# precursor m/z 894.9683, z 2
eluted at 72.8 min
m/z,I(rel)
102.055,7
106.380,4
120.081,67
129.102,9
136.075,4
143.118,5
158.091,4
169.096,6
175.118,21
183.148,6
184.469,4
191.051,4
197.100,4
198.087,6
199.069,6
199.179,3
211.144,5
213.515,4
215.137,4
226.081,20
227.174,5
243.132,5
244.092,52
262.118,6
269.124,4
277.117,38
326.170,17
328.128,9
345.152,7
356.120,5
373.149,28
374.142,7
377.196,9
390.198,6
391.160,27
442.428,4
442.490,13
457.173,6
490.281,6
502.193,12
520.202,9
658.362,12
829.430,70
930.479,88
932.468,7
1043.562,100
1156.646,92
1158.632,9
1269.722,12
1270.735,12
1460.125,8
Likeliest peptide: ENFEILLTGNPAIAMR (confidence 0.99)
Elemental formula: C79H129N21O24S
Theoretical neutral mass: 1787.9240 Da
Bond coverage: 11 of 15
From protein: Cyclic nucleotide-binding domain-containing protein (HMPREF9195_00482, A0AA87NSR7)
Neutral mass: 1787.922 Da
Stretches of unproven order: E1-N2, G9-N10, P11-A12, A14-M15
Annotated peaks: 102.06 is a1+, 120.08 is immonium F, 158.09 is y1-NH3+, 169.10 is int. PA, 175.12 is y1+, 199.18 is int. IL-CO, 215.14 is int. LT, 226.08 is b2-H2O+, 227.17 is int. IL, 243.13 is int. EI, 244.09 is b2+, 262.12 is int. NF, 269.12 is int. GNP, 277.12 is int. FE, 373.15 is b3-H2O+, 377.20 is y3+, 390.20 is int. FEI, 391.16 is b3+, 490.28 is y4+, 502.19 is b4-H2O+, 520.20 is b4+, 658.36 is y6+, 829.43 is y8+, 930.48 is y9+, 1043.56 is y10+, 1156.65 is y11+, 1269.72 is y12+, 1270.74 is y12+ iso1

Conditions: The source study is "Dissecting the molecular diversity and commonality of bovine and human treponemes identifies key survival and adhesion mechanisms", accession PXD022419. Sample details: material: cell pellet. The digesting enzyme was trypsin. The mass spectrometer used for acquisition was Q Exactive.